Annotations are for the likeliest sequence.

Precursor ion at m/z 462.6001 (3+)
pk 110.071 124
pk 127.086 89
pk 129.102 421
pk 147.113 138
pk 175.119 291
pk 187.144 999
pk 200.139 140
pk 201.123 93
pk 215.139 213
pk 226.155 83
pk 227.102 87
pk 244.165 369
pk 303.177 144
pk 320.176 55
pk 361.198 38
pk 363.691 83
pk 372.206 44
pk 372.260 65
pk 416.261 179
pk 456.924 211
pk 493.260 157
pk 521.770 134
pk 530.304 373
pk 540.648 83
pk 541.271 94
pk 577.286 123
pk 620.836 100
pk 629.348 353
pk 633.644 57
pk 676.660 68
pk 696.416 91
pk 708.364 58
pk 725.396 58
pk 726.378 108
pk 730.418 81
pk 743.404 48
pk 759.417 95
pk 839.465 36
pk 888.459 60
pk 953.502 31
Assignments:
175.119: y1
303.177: y2
416.261: y3
530.304: y4
730.418: y6
629.348: y10++
743.404: b6
372.206: b6++
620.836: y10-NH3++
320.176: b5-NH3++
725.396: b6-H2O
726.378: b6-NH3
363.691: b6-NH3++
839.465: b7-NH3
953.502: b8-NH3
456.924: precursor-NH3+++
Best hit: KERLESLNIQR
Conf.: 99%
Mods: none
Chemical formula: C58H104N20O19
Theoretical neutral mass: 1384.7787 Da
Precursor error: -0.1 ppm
Intensity explained: 36%
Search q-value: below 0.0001
Source protein: Eukaryotic translation initiation factor 3 subunit A (EIF3A, Q14152)
Protein positions: 579-589
Species: Homo sapiens
Neutral mass: 1384.778 Da
Order taken from the database: E2-E5

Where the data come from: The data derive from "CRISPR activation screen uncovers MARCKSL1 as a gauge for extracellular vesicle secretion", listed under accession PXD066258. The material is from Homo sapiens. Proteins were cut into peptides with trypsin. Ion dissociation was performed by HCD.